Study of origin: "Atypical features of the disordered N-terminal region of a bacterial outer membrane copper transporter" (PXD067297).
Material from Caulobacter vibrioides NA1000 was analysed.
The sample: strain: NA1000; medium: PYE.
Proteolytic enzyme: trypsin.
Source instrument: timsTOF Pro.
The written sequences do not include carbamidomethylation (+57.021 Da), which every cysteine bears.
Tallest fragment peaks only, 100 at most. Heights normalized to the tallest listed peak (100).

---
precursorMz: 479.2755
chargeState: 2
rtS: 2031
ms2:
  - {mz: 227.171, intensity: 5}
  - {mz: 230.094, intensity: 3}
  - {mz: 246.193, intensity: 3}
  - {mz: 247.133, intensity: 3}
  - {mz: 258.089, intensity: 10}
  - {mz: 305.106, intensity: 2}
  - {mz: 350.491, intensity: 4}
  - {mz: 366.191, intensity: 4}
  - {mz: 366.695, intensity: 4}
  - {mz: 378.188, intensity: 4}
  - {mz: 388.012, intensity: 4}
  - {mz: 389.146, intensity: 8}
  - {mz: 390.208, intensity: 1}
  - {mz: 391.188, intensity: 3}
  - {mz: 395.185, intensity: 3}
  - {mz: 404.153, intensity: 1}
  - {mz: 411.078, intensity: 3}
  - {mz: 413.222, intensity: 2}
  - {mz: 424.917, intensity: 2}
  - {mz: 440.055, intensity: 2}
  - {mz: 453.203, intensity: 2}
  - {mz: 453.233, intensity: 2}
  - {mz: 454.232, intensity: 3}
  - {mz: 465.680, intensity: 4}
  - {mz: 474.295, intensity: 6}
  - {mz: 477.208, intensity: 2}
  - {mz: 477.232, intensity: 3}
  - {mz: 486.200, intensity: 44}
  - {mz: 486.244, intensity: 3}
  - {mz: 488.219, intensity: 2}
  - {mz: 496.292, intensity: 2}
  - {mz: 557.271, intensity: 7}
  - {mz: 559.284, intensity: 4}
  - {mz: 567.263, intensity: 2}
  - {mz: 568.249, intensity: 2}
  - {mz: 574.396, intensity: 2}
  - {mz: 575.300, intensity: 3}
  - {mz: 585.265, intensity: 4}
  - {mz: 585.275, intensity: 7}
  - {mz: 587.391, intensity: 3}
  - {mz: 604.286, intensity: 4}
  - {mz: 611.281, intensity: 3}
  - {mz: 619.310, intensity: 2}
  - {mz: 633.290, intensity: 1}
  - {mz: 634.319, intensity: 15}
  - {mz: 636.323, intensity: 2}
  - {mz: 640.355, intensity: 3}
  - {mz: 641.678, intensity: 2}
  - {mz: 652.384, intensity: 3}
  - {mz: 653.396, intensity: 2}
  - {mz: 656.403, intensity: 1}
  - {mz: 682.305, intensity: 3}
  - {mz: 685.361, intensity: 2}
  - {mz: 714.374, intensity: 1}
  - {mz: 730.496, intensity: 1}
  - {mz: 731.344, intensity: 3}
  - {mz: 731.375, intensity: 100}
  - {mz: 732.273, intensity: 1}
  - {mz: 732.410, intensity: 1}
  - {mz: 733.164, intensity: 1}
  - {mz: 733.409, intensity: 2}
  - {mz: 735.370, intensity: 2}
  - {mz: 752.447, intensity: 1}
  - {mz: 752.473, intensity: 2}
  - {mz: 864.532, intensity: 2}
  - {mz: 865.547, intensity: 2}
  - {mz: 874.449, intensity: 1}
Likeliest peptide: IIPCLDVK (0.90)
Theoretical neutral mass: 956.5365 Da
Precursor mass error: -0.0 ppm
Matched intensity: 52%
Protein: Imidazole glycerol phosphate synthase subunit HisF (hisF, B8GW15)
Measured neutral mass: 956.536 Da
Residues the ladder does not order: L5-K8
Fragment matches: 366.19 is y6++ | 389.15 is int(CLD) | 474.30 is y4 | 486.20 is int(PCLD) | 488.22 is int(CLDV) | 634.32 is y5 | 731.38 is y6